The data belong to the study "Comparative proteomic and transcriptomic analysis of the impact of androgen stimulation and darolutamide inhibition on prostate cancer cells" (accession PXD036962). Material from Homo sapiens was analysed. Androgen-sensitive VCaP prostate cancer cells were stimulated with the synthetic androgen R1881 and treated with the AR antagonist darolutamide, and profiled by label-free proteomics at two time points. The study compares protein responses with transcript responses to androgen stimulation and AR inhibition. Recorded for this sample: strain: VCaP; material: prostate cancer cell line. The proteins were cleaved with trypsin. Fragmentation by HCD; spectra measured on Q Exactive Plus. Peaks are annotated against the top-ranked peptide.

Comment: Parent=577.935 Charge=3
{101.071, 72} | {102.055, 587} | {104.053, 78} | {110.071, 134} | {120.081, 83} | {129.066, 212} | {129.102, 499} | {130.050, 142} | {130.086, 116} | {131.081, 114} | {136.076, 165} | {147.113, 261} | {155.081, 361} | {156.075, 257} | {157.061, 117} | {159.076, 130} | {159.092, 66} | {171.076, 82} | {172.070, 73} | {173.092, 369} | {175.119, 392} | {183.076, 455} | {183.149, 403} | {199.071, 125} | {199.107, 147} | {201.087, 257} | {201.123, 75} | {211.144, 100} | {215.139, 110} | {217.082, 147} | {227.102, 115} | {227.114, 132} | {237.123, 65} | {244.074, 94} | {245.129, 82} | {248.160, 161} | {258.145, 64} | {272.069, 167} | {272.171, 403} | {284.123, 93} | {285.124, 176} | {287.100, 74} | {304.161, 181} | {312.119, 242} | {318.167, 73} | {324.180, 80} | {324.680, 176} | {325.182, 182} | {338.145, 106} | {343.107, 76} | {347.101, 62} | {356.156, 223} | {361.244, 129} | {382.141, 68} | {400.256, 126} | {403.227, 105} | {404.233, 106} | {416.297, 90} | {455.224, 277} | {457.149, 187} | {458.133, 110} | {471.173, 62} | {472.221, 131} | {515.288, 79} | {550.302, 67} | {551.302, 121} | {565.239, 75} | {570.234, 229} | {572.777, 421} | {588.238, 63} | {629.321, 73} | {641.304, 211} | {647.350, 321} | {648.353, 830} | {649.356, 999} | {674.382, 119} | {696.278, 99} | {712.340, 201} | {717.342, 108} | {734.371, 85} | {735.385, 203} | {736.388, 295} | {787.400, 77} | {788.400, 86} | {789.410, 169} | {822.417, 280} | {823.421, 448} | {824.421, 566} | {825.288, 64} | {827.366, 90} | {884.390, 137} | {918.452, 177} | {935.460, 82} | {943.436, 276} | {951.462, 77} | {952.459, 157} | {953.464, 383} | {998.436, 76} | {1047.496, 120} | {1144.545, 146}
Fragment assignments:
m/z 147.113: y_1
m/z 416.297: y_3
m/z 674.382: y_5
m/z 789.410: y_6
m/z 918.452: y_7
m/z 1047.496: y_8
m/z 1144.545: y_9
m/z 572.777: y_9²⁺
m/z 629.321: y_10²⁺
m/z 588.238: b_5
m/z 129.102: y_1-H2O
m/z 130.086: y_1-NH3
m/z 272.069: b_2-NH3
m/z 343.107: b_3-NH3
m/z 457.149: b_4-H2O
m/z 458.133: b_4-NH3
m/z 570.234: b_5-H2O
m/z 101.071: a_1
m/z 102.055: imm(E)
ID: QC[Carbamidomethyl]ADLPEEDEELRK
Assignment confidence: 90%
PTMs: carbamidomethylation on C2
Elemental formula: C70H114N20O29S
Explained intensity: 20%
From protein: Vacuolar protein sorting-associated protein 18 homolog (VPS18, Q9P253)
Organism: Homo sapiens